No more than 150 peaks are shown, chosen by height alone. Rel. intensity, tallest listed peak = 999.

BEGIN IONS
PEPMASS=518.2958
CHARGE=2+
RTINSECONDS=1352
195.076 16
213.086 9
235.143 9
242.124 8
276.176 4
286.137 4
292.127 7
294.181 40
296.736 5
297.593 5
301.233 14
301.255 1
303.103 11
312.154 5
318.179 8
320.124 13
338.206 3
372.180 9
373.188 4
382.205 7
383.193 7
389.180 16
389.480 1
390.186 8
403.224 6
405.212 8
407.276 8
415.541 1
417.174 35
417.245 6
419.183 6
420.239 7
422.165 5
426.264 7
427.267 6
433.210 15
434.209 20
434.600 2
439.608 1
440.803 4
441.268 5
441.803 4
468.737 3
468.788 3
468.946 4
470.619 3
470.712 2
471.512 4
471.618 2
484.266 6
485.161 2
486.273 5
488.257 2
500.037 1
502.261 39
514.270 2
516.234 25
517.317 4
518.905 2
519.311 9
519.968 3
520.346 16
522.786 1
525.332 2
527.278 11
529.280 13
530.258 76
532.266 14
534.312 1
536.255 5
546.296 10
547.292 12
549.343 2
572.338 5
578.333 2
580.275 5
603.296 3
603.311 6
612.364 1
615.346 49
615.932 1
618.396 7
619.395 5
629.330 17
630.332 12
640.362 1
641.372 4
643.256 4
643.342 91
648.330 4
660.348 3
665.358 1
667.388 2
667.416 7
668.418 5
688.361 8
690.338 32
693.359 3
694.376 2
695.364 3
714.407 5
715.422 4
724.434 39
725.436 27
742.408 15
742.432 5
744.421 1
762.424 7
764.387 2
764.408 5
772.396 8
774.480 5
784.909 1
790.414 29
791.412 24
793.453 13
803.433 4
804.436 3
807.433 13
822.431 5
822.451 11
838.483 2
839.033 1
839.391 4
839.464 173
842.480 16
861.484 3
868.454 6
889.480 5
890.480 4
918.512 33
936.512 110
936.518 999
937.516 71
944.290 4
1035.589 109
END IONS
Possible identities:
#1 VPN(deam)GFLIFK, probability 0.99
Formula: C52H78N10O12
Theoretical neutral mass: 1034.5801 Da
Mass error: -2.9 ppm
Matched intensity: 68%
Cleavages seen: 8 of 8
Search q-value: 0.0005
Organism: Akkermansia muciniphila
Observed mass: 1034.577 Da
Order taken from the database: none
Fragment annotation: 213.086 int(PN(deam)), 294.181 y2, 312.154 b3, 318.179 int(GFL), 320.124 int(N(deam)GF), 417.174 int(PN(deam)GF), 420.239 y7²⁺, 433.210 int(N(deam)GFL), 516.234 b5, 520.346 y4, 530.258 int(PN(deam)GFL), 629.330 b6, 630.332 b6 M+1, 643.342 int(PN(deam)GFLI), 667.416 y5, 668.418 y5 M+1, 724.434 y6, 725.436 y6 M+1, 742.408 b7, 822.451 y7-NH3, 839.464 y7, 861.484 a8, 889.480 b8, 890.480 b8 M+1, 936.518 y8, 937.516 y8 M+1, 1035.589 p

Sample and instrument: Sample: Akkermansia muciniphila ATCC BAA-835. Cell pellets lysed in 8 M urea, reduced, FASP alkylation and trypsin digestion, C18 ZipTip desalting; nanoElute C18 (25 cm Aurora) separation on a timsTOF Pro in positive DDA-PASEF mode; spectral counting (NSAF) quantification. The sample: strain: ATCC BAA-835; treatment: monoculture; medium: BHI base medium; material: cell pellet; time: 24 h. The proteins had been digested by trypsin. MS/MS acquired on timsTOF Pro.